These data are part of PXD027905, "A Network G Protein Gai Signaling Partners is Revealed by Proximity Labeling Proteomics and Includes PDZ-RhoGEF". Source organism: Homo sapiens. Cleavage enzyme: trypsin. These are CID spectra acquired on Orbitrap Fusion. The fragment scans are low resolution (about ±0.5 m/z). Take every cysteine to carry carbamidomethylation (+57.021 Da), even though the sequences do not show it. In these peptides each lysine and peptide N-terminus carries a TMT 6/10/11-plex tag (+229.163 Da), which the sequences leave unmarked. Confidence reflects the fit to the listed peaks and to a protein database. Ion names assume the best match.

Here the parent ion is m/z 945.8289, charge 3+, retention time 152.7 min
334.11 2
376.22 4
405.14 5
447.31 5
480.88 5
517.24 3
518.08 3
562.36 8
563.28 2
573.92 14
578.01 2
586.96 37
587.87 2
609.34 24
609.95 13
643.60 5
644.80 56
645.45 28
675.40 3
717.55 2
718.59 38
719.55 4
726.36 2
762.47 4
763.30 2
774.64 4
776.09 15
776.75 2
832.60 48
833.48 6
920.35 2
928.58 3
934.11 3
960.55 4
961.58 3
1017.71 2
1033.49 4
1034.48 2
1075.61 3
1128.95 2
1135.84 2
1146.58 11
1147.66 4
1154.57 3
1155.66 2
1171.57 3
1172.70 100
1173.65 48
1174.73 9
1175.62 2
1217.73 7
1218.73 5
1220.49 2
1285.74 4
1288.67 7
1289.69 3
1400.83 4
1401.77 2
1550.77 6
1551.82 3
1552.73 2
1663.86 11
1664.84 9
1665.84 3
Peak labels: 376.22 (y1 +K); 447.31 (y2 +A); 562.36 (y3 +D); 675.40 (y4 +L); 762.47 (y5 +S); 960.55 (y7 +PT); 480.88 (y7++); 1075.61 (y8 +D); 1172.70 (y9 +P); 586.96 (y9++); 1285.74 (y10 +I); 643.60 (y10++); 1400.83 (y11 +D); 774.64 (y12++ +F); 1033.49 (b7); 1146.58 (b8 +L); 573.92 (b8++); 1217.73 (b9 +A); 609.34 (b9++); 1288.67 (b10 +A); 644.80 (b10++); 718.59 (b11++ +F); 1550.77 (b12 +D); 776.09 (b12++); 1663.86 (b13 +I); 832.60 (b13++); 1154.57 (y9-H2O); 563.28 (y3 M+1); 763.30 (y5 M+1); 961.58 (y7 M+1); 1034.48 (b7 M+1); 1147.66 (b8 M+1); 1155.66 (y9-H2O M+1); 1173.65 (y9 M+1); 1218.73 (b9 M+1); 1289.69 (b10 M+1); 1401.77 (y11 M+1); 1551.82 (b12 M+1); 1664.84 (b13 M+1)
ID: TPDFDDLLAAFDIPDPTSLDAK (very strong)
Monoisotopic mass: 2834.4632 Da
Error: +0.6 ppm
Intensity explained: 83%
Cleavages seen: 14 of 21
Organism: Homo sapiens
Stretches of unproven order: T1-L7, P16-T17